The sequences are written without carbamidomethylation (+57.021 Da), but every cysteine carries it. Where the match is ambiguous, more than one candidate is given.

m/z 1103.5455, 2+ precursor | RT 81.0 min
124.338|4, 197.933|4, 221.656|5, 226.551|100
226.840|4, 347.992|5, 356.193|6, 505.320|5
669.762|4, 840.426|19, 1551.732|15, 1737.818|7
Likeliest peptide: IAQGVWPDEIQEPNYFTAK
Posterior probability: 60%
Neutral mass: 2205.076 Da
Fragment ions:
- y7, 840.426
- y13, 1551.732
- y14, 1737.818
- int AQGV, 356.193

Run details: Origin (species): Fomitopsis pinicola. Proteolysis: trypsin. The instrument was Orbitrap Exploris 480.